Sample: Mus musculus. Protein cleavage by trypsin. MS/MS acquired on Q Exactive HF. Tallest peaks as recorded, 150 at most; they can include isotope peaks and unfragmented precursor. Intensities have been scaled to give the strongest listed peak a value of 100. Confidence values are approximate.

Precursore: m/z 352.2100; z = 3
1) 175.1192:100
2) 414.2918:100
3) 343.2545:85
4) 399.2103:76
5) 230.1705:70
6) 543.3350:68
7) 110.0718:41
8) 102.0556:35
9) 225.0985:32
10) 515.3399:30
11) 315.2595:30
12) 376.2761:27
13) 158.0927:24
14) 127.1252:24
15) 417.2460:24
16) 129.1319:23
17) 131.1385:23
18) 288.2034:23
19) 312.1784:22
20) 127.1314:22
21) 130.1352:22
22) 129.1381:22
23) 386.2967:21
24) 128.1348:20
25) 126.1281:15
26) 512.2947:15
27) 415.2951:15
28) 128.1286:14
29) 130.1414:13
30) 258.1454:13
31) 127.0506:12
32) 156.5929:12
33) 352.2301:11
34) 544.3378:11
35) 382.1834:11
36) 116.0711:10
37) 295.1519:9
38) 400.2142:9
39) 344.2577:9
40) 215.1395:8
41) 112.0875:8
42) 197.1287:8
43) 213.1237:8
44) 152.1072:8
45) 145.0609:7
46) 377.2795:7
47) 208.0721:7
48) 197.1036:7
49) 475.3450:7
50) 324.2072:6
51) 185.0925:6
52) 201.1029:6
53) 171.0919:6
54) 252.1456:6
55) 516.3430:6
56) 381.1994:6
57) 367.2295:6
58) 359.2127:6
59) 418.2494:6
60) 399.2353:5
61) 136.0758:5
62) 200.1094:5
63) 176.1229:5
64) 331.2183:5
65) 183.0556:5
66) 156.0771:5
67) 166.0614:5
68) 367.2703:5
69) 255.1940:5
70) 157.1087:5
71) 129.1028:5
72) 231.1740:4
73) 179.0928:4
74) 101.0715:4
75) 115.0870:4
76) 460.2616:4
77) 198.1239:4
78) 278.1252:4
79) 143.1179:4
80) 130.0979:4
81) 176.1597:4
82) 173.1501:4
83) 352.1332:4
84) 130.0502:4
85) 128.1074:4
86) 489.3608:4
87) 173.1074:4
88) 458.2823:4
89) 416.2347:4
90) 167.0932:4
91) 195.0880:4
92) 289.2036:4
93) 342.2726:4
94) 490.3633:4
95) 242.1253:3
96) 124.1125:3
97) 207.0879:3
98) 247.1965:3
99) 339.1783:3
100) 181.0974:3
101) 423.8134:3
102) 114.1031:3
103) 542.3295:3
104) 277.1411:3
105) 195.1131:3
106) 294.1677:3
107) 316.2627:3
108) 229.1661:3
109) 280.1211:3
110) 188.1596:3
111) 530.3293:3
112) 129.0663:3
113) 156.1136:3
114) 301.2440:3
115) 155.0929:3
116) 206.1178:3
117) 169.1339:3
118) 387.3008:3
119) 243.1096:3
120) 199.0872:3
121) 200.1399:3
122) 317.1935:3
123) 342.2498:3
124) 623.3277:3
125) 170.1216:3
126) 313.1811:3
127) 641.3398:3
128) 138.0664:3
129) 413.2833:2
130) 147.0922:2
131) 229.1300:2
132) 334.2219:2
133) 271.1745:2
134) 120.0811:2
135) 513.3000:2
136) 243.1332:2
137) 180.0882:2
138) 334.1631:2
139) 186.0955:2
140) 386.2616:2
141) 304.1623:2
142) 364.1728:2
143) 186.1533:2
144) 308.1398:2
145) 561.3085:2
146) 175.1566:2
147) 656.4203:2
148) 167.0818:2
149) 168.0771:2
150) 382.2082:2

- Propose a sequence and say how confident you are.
  [TMT6plex]-LAEISHR
Assignment confidence: probable, 90%
Could also be: nothing close

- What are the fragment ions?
  * 102.0556 = immonium E
* 110.0718 = immonium H
* 112.0875 = immonium R-NH3
* 126.1281 = reporter ion
* 127.1252 = reporter ion
* 127.1314 = reporter ion
* 128.1286 = reporter ion
* 128.1348 = reporter ion
* 129.1319 = reporter ion
* 129.1381 = reporter ion
* 130.1352 = reporter ion
* 130.1414 = reporter ion
* 131.1385 = reporter ion
* 156.5929 = y2 2+
* 157.1087 = y1-H2O
* 158.0927 = y1-NH3
* 175.1192 = y1
* 176.1229 = y1 isotope
* 197.1036 = int(SH-CO)
* 200.1094 = y3 2+
* 207.0879 = int(SH-H2O)
* 215.1395 = int(EI-CO)
* 225.0985 = int(SH)
* 230.1705 = tag ion
* 231.1740 = tag ion isotope
* 243.1332 = int(EI)
* 294.1677 = y2-H2O
* 295.1519 = y2-NH3
* 312.1784 = y2
* 313.1811 = y2 isotope
* 315.2595 = a1
* 316.2627 = a1 isotope
* 343.2545 = b1
* 344.2577 = b1 isotope
* 381.1994 = y3-H2O
* 382.1834 = y3-NH3
* 386.2967 = a2
* 387.3008 = a2 isotope
* 399.2103 = y3
* 400.2142 = y3 isotope
* 414.2918 = b2
* 415.2951 = b2 isotope
* 512.2947 = y4
* 513.3000 = y4 isotope
* 515.3399 = a3
* 516.3430 = a3 isotope
* 543.3350 = b3
* 544.3378 = b3 isotope
* 623.3277 = y5-H2O
* 641.3398 = y5
* 656.4203 = b4

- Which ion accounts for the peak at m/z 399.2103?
  For m/z 399.2103, the assignment is y3: the last 3 residues (SHR), charge 1+.

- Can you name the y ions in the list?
  y1, y2, y3, y4 and y5.

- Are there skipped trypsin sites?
  None present.

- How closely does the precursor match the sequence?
  Theory gives m/z 352.2117; the error is then -4.9 ppm.